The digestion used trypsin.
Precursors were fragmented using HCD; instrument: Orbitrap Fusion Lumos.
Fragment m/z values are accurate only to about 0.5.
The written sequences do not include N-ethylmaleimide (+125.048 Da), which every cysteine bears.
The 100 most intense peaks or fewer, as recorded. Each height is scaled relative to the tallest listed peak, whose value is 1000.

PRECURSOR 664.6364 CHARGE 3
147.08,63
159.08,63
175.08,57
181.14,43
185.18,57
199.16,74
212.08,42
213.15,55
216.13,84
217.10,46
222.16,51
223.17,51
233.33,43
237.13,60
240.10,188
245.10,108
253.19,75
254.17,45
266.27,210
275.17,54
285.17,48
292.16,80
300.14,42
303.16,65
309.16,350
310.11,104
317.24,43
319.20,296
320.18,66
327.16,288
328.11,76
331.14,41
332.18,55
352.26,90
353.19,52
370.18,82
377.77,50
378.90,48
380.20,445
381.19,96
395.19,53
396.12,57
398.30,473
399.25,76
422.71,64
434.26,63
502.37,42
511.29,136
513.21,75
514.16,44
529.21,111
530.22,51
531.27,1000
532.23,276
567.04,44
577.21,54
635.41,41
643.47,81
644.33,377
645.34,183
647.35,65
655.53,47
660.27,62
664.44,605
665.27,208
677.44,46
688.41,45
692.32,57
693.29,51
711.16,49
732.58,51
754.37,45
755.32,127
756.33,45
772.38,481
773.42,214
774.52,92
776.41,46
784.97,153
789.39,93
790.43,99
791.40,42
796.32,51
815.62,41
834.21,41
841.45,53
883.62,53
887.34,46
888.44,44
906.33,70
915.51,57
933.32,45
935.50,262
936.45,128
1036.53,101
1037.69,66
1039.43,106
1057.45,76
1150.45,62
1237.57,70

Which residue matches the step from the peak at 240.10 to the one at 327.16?
Observed difference: 87.06. Matching residue: serine (S). Residue mass: 87.03.

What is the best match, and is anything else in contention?
  [Gln->pyro-Glu]-QQSALDESNTYQLPDGSR (99%)

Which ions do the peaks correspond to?
ion	m/z
y1	175.08
a2	212.08
b2	240.10
y2-NH3	245.10
y5 2+	266.27
b3-H2O	309.16
y3	319.20
b3	327.16
a4	370.18
b4-H2O	380.20
b4	398.30
b4 M+1	399.25
y4	434.26
b5	511.29
b10 2+	529.21
y5	531.27
y5 M+1	532.23
y6	644.33
y6 M+1	645.34
y7-H2O	754.37
b7	755.32
b7 M+1	756.33
y7	772.38
y7 M+1	773.42
y8	935.50
y8 M+1	936.45
y9	1036.53
y9 M+1	1037.69
b10-H2O	1039.43
b10	1057.45
y11	1237.57

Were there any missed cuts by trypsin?
Zero missed sites.

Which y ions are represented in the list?
y1, y3, y4, y5, y6, y7, y8, y9 and y11.

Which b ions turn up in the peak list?
b2, b3, b4, b5, b7 and b10.